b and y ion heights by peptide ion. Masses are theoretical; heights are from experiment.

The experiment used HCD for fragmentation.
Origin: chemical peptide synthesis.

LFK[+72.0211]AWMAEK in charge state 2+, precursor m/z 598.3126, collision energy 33
147.113  35 <y1>
261.160  18 <b2>
276.155  13 <y2>
347.193  27 <y3>
461.276  23 <b3>
468.236  9 <y7 2+>
478.233  36 <y4>
541.771  15 <y8 2+>
664.312  40 <y5>
735.349  95 <y6>
935.466  100 <y7>
1082.534  29 <y8>

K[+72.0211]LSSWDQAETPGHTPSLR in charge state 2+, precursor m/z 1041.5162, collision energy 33
175.119  12 <y1>
288.203  3 <y2>
314.207  28 <b2>
375.235  2 <y3>
401.239  27 <b3>
472.288  53 <y4>
488.271  3 <b4>
573.336  24 <y5>
583.302  1 <y11 2+>
704.844  3 <y13 2+>
710.394  9 <y6>
767.416  6 <y7>
789.378  6 <b6>
797.884  1 <y14 2+>
841.400  2 <y15 2+>
864.469  100 <y8>
884.916  4 <y16 2+>
917.436  2 <b7>
941.458  2 <y17 2+>
965.516  40 <y9>
988.473  3 <b8>
1094.559  31 <y10>
1165.596  35 <y11>
1293.655  27 <y12>
1408.682  36 <y13>
1509.697  4 <b13>
1594.761  14 <y14>
1610.745  3 <b14>
1681.793  9 <y15>
1768.825  16 <y16>
1881.909  1 <y17>

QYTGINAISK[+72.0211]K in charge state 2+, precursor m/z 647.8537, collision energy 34
147.113  49 <y1>
292.129  13 <b2>
347.229  44 <y2>
393.177  7 <b3>
434.261  100 <y3>
547.345  36 <y4>
618.382  34 <y5>
732.425  79 <y6>
845.509  15 <y7>
902.531  45 <y8>
948.479  5 <b9>
1003.578  77 <y9>
1166.642  8 <y10>